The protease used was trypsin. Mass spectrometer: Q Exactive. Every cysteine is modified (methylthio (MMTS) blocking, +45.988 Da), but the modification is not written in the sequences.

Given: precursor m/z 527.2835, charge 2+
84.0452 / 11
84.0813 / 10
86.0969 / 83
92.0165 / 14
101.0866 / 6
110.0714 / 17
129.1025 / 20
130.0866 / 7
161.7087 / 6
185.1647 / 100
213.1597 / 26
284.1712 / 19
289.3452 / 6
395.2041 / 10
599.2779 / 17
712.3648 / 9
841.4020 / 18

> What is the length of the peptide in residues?
Residues: 9.

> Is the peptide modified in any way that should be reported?
None.

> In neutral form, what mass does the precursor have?
The neutral mass is 1052.552 Da, from (m/z − 1.00728) × 2.

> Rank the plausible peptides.
LVEIADEHK
Estimated probability: 0.99
Other candidates: n/a

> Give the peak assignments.
185.1647 a2
86.0969 imm(L/I)
213.1597 b2
129.1025 y1-H2O
284.1712 y2
841.4020 y7
110.0714 imm(H)
599.2779 y5
84.0452 imm(E-H2O)
84.0813 imm(K-NH3)
395.2041 y3-H2O
712.3648 y6
130.0866 y1-NH3

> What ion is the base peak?
m/z 185.1647, ion a2, the first 2 residues (LV), charge 1+, minus CO.

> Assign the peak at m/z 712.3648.
Peak at m/z 712.3648, assigned y6: the last 6 residues (IADEHK), charge 1+.

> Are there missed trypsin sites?
None.

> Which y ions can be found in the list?
y2, y5, y6 and y7.